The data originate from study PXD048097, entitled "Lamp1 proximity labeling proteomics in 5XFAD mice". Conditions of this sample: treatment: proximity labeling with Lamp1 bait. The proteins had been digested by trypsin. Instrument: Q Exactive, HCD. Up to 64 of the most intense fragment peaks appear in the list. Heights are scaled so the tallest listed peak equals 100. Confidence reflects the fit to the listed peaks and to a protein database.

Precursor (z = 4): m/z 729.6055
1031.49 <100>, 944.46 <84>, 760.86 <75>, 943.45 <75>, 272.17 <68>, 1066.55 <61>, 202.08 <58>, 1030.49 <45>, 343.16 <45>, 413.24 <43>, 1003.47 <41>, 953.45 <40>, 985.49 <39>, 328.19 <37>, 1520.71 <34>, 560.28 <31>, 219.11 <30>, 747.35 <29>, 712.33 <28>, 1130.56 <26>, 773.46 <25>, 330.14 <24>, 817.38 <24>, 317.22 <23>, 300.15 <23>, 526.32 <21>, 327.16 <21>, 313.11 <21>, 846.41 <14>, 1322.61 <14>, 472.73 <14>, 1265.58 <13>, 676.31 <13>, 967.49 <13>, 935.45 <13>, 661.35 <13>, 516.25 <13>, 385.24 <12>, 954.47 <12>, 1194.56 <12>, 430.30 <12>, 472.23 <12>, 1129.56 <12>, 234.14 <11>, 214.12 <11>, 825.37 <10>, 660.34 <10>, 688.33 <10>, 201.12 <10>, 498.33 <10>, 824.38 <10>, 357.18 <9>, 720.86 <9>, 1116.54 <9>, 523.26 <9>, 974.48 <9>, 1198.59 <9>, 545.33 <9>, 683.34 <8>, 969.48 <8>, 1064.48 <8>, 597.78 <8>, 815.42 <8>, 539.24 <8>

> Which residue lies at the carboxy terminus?
K (lysine).

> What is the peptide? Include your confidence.
SNQPSSAVHSSTVIPTGAYGQVAHSM[Oxidation]ASK - confident

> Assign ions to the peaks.
1031.49 y10, 760.86 y15(2+), 943.45 y28(3+), 202.08 b2, 343.16 internal PSSA, 1520.71 y15, 747.35 y7, 712.33 y14(2+), 1130.56 y11-64, 330.14 b3, 817.38 b17-17(2+), 327.16 internal PTGA, 313.11 b3-17, 846.41 y8, 1322.61 y13, 1265.58 y12, 676.31 y6, 967.49 y10-64, 516.25 y10(2+), 1194.56 y11, 234.14 y2, 974.48 y9, 1064.48 b11-18, 597.78 y11(2+), 539.24 y5

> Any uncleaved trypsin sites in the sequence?
No missed sites.